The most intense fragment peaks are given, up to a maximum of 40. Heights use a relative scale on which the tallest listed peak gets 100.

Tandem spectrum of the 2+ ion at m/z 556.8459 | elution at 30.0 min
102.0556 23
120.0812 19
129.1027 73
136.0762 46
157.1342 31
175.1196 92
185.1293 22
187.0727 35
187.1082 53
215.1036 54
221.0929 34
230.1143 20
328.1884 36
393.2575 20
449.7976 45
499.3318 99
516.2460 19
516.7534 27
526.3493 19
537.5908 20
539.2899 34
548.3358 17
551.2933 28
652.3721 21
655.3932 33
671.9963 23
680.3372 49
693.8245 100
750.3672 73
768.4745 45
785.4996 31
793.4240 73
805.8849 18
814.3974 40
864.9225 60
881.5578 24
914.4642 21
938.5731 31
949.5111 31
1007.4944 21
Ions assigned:
y1 +R	175.1196
y6	785.4996
y6^2	393.2575
y7^2 +I	449.7976
y8^2 +V	499.3318
b2 +DV	215.1036
b3 +I	328.1884
b8	938.5731
y4-NH3	526.3493
y5-NH3	655.3932
y6-NH3	768.4745
y7-NH3	881.5578
a2	187.1082
precursor-NH3^2	548.3358
immonium E	102.0556
Candidate: DVILEVLRR
Est. probability: 99%
Mods: none
Molecular formula: C49H89N15O14
Precursor mass error: +5.3 ppm
Backbone bonds with an ion: 4 of 8
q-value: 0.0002
From protein: Aconitase (SAMN02745219_01632, A0A1M6G4Z4)
Location: 173-181
Stretches of unproven order: L4-R8

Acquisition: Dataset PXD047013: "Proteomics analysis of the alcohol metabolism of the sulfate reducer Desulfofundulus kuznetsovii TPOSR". Species sampled: Desulfofundulus sp. TPOSR. Sample conditions: strain: TPOSR (DSM 110707); genome: GCF_011393055.1; material: cells; treatment: lactate (20 mM) as electron donor; time: mid-exponential phase. Proteolytic enzyme: trypsin. The mass spectrometer used was Orbitrap Exploris 480, with HCD as the fragmentation method.